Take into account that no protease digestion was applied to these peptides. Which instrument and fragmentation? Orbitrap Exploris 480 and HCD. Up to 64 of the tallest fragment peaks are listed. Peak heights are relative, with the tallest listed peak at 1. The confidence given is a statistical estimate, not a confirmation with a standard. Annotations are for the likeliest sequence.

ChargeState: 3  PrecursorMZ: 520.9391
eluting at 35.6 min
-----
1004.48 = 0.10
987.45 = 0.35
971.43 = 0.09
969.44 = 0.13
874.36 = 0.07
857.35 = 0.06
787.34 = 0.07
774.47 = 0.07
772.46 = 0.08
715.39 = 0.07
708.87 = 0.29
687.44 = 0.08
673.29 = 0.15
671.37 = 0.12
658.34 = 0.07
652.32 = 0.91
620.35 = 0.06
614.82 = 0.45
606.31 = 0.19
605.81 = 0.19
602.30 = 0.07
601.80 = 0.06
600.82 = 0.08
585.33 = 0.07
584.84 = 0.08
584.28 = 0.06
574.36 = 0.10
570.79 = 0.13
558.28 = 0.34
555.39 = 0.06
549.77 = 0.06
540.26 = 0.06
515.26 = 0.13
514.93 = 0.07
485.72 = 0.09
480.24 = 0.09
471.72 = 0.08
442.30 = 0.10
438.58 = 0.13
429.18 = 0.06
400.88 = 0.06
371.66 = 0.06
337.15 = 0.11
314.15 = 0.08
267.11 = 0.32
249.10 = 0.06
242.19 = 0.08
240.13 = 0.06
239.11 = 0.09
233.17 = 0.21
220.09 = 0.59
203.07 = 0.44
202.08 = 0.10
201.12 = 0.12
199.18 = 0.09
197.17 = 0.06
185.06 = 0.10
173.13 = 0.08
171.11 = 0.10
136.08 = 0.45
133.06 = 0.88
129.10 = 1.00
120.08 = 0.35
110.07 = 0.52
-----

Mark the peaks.
110.07 (H immonium), 133.06 (y1), 136.08 (Y immonium), 173.13 (int SL-28), 201.12 (int SL), 202.08 (y2-18), 203.07 (y2-17), 220.09 (y2), 239.11 (a2), 242.19 (int LK), 249.10 (b2-18), 267.11 (b2), 337.15 (b5^2+), 429.18 (b7-17^2+), 442.30 (int SLKI), 485.72 (b8-17^2+), 514.93 (p-18^3+), 515.26 (p-17^3+), 540.26 (b4-18), 549.77 (b9-17^2+), 574.36 (y5), 605.81 (b10-18^2+), 606.31 (b10-17^2+), 614.82 (b10^2+), 671.37 (b11^2+), 673.29 (b5), 687.44 (y6), 774.47 (y7), 787.34 (b6), 857.35 (b7-17), 969.44 (b8-18), 987.45 (b8)

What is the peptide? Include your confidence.
1. HEKYDNSLKIISN (confident, 99%)

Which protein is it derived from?
Glyceraldehyde-3-phosphate dehydrogenase (GAPDH, P04406, Homo sapiens), residues 137 to 149.

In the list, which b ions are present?
b2, b5, b6, b8, b10 and b11.

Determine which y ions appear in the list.
y1, y2, y5, y6 and y7.